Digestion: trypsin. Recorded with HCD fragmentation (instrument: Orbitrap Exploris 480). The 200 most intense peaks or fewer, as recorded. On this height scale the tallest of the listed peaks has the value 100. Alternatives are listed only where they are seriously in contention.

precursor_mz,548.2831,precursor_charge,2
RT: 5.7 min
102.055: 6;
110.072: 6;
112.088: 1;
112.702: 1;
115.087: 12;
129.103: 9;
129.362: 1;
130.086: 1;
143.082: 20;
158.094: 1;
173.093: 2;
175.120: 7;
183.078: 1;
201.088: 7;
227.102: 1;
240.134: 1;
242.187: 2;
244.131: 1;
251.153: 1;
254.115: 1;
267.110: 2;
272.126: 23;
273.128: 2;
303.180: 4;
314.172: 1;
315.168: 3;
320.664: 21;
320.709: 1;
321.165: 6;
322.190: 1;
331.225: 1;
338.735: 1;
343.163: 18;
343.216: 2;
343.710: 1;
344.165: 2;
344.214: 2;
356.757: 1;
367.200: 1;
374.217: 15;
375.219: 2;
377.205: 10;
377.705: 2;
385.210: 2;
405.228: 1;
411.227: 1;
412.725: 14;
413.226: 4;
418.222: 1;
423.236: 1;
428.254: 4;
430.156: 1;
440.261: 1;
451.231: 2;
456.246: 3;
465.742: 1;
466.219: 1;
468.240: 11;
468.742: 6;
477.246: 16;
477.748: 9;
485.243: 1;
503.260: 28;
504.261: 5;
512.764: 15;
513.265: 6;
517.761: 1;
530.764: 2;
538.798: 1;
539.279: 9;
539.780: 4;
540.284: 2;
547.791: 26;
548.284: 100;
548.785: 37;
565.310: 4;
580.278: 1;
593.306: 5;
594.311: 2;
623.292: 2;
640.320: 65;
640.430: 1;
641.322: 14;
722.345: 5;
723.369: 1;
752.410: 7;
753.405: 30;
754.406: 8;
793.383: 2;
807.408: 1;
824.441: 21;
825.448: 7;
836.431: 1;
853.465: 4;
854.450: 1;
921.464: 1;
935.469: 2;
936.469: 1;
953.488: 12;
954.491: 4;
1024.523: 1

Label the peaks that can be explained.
[(175.120, "y1 +R"), (303.180, "y3 +GA"), (374.217, "y4 +A"), (503.260, "y5 +E"), (640.320, "y6 +H"), (320.664, "y6(2+)"), (753.405, "y7 +L"), (377.205, "y7(2+)"), (824.441, "y8 +A"), (412.725, "y8(2+)"), (953.488, "y9 +E"), (477.246, "y9(2+)"), (1024.523, "y10 +A"), (512.764, "y10(2+)"), (143.082, "b2 +AA"), (272.126, "b3 +E"), (343.163, "b4 +A"), (456.246, "b5 +L"), (593.306, "b6 +H"), (722.345, "b7 +E"), (793.383, "b8 +A"), (158.094, "y1-NH3"), (623.292, "y6-NH3"), (807.408, "y8-NH3"), (935.469, "y9-H2O"), (468.240, "y9-H2O(2+)"), (254.115, "b3-H2O"), (115.087, "a2"), (244.131, "a3"), (315.168, "a4"), (428.254, "a5"), (565.310, "a6"), (539.279, "p-H2O(2+)"), (548.284, "p(2+)"), (173.093, "int AE-CO"), (183.078, "int AE-H2O"), (201.088, "int AE"), (251.153, "int LH"), (267.110, "int HE"), (314.172, "int EAL"), (322.190, "int ALH"), (385.210, "int AEAL"), (451.231, "int EALH"), (102.055, "imm. E"), (110.072, "imm. H"), (112.088, "imm. R-NH3"), (273.128, "b3 M+1"), (321.165, "y6(2+) M+1"), (344.165, "b4 M+1"), (375.219, "y4 M+1"), (377.705, "y7(2+) M+1"), (413.226, "y8(2+) M+1"), (468.742, "y9-H2O(2+) M+1"), (477.748, "y9(2+) M+1"), (504.261, "y5 M+1"), (513.265, "y10(2+) M+1"), (539.780, "p-H2O(2+) M+1"), (540.284, "p-H2O(2+) M+2"), (548.785, "p(2+) M+1"), (594.311, "b6 M+1"), (641.322, "y6 M+1"), (754.406, "y7 M+1"), (825.448, "y8 M+1"), (936.469, "y9-H2O M+1"), (954.491, "y9 M+1")]

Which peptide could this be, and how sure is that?
AAEALHEAGAR (0.99)

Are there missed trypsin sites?
No.

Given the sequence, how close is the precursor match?
Since the calculated m/z is 548.2807, the error works out to +4.4 ppm.

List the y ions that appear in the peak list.
y1, y3, y4, y5, y6, y7, y8, y9 and y10.

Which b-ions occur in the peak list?
b2, b3, b4, b5, b6, b7 and b8.